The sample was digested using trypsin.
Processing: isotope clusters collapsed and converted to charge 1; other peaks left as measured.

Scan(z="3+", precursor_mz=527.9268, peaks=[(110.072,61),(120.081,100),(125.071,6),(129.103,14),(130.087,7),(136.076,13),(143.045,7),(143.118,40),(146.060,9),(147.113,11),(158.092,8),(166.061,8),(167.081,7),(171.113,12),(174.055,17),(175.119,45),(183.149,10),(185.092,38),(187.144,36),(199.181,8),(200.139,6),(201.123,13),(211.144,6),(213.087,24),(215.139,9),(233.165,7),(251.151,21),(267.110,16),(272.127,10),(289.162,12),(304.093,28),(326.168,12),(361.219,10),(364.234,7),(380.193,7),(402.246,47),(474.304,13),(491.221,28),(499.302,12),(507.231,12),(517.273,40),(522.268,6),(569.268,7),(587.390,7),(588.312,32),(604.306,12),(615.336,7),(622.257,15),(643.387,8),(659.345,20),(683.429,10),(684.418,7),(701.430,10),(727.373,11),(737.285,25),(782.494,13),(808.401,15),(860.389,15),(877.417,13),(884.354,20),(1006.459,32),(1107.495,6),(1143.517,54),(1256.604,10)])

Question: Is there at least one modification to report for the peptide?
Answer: Yes, report dioxidation on W7.

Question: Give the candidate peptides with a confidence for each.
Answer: DPLLHEW(diox)AADLNR
Confidence in the match: 90%
Alternative assignments: none

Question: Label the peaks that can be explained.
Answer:
- imm H, 110.072
- y9, 1143.517
- y3, 402.246
- y1, 175.119
- y4, 517.273
- a2, 185.092
- y5, 588.312
- y8, 1006.459
- b2, 213.087
- int. LH, 251.151
- y6, 659.345
- int. HE, 267.110
- int. PLLHEW(diox), 808.401
- y7-NH3, 860.389
- y7, 877.417
- b3, 326.168
- y2, 289.162
- y10, 1256.604
- int. PL-CO, 183.149
- y1-NH3, 158.092
- int. LHE, 380.193
- int. LLH, 364.234
- int. PL, 211.144

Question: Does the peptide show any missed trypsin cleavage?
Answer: Zero.